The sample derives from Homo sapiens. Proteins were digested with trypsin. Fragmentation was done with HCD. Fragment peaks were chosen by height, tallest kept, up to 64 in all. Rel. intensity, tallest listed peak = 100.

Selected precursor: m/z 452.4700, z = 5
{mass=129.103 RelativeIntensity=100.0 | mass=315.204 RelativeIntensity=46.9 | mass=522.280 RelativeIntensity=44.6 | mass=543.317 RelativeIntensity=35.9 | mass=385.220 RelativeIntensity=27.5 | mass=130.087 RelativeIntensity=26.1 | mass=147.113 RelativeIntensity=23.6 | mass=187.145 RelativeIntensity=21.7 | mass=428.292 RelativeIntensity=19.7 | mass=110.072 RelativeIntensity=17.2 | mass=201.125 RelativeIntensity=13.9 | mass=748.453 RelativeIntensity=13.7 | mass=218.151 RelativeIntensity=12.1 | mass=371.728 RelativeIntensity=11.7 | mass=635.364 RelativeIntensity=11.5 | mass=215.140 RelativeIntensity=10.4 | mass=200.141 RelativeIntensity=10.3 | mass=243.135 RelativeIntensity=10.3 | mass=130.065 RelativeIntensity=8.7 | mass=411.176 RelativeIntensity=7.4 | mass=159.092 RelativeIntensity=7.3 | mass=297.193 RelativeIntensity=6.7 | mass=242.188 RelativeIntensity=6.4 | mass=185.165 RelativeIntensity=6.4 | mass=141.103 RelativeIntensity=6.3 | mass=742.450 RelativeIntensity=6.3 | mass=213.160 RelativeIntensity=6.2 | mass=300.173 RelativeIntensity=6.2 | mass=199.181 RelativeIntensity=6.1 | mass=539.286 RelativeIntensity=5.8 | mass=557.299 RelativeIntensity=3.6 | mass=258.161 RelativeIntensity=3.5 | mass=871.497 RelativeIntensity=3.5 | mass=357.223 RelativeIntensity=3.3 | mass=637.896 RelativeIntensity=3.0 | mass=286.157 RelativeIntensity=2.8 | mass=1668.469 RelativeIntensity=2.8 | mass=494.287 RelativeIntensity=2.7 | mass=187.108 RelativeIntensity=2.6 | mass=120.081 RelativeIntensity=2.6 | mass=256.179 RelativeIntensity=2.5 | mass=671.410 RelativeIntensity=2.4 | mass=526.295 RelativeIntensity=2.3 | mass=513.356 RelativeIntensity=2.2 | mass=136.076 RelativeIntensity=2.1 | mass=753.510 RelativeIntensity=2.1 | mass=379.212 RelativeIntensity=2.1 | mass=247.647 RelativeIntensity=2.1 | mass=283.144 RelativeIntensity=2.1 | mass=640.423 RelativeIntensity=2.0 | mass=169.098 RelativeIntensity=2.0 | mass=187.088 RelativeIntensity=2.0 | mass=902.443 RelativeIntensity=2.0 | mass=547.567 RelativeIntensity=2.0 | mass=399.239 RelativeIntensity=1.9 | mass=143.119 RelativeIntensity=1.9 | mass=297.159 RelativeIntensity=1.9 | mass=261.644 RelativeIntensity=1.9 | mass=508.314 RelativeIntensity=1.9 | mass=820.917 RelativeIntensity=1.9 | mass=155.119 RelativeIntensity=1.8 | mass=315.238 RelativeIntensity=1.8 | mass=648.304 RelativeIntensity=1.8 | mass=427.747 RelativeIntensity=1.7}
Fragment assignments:
| m/z | ion |
|---|---|
| 110.072 | Imm-H |
| 120.081 | b2-NH3²⁺ |
| 129.103 | y1-H2O |
| 130.087 | y1-NH3 |
| 141.103 | PA-CO internal |
| 147.113 | y1 |
| 159.092 | Imm-W |
| 169.098 | PA internal |
| 185.165 | VI-CO internal |
| 200.141 | y2-H2O |
| 201.125 | y2-NH3 |
| 213.160 | VI internal |
| 215.140 | IE-CO internal |
| 218.151 | y2 |
| 242.188 | LK internal |
| 243.135 | IE internal |
| 256.179 | b2 |
| 258.161 | WV-CO internal |
| 261.644 | b4²⁺ |
| 286.157 | WV internal |
| 297.193 | y3-H2O |
| 300.173 | LW internal |
| 315.204 | y3 |
| 357.223 | a3 |
| 371.728 | y7²⁺ |
| 385.220 | b3 |
| 399.239 | LWV internal |
| 428.292 | y4 |
| 494.287 | a4 |
| 522.280 | b4 |
| 526.295 | y5-NH3 |
| 543.317 | y5 |
| 635.364 | b5 |
| 637.896 | b10²⁺ |
| 671.410 | y6 |
| 742.450 | y7 |
| 748.453 | b6 |
| 871.497 | y8 |
ID: RVEHILKLWVIEAKDLPAK
Certainty: 90%
PTMs: none
Intensity explained: 85%
Backbone bonds with an ion: 14 of 18
Protein: Disabled homolog 2-interacting protein (DAB2IP, Q5VWQ8)
Protein positions: 210-228
Species: Homo sapiens
Order not fixed by the main ion series: R1-V2, K7-V10